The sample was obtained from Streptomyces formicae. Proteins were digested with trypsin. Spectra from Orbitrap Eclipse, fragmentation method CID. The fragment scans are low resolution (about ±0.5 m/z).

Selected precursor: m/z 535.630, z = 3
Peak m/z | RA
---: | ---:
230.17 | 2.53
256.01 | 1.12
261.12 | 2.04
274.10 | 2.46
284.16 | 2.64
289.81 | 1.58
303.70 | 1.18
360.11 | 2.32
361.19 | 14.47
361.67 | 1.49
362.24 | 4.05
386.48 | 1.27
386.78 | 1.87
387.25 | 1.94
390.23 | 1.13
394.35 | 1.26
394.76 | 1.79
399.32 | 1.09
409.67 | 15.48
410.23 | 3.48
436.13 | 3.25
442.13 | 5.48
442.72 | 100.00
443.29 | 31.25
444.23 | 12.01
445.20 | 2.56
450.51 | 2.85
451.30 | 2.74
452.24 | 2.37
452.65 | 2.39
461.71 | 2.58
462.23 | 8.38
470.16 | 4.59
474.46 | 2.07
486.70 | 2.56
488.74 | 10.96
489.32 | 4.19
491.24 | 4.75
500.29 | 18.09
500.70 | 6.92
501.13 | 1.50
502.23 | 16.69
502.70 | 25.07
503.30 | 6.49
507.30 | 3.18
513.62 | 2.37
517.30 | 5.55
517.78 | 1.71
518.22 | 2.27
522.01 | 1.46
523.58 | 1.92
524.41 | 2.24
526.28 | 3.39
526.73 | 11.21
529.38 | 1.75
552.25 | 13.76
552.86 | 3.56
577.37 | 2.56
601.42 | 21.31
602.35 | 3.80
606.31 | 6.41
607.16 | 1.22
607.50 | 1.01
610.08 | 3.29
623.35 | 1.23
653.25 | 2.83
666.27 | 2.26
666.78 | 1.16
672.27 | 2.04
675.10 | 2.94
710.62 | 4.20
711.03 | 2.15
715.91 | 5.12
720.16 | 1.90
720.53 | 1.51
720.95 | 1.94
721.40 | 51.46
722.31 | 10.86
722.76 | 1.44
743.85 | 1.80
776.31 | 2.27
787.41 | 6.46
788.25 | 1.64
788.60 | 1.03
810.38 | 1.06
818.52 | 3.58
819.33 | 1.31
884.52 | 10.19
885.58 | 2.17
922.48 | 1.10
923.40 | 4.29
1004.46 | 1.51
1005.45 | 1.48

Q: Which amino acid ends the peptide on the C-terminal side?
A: R = arginine.

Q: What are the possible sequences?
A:
1) [+304.2071]-GPFDPWVDIVR	confident

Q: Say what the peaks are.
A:
- 274.10: y(2)
- 361.19: b(4)++
- 409.67: b(5)++
- 442.72: y(7)++
- 500.29: y(8)++
- 502.23: y(4)
- 502.70: b(6)++
- 552.25: b(7)++
- 601.42: y(5)
- 602.35: y(5) 13C
- 606.31: b(3)
- 607.16: b(3) 13C
- 715.91: b(10)++
- 721.40: b(4)
- 722.31: b(4) 13C
- 787.41: y(6)
- 788.25: y(6) 13C
- 818.52: b(5)
- 819.33: b(5) 13C
- 884.52: y(7)
- 885.58: y(7) 13C

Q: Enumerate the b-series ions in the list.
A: b3, b4, b5, b6, b7 and b10.

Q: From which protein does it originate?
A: Transcriptional regulator, TetR family (KY5_6526c, A0A291QJ81), residues 116 to 126.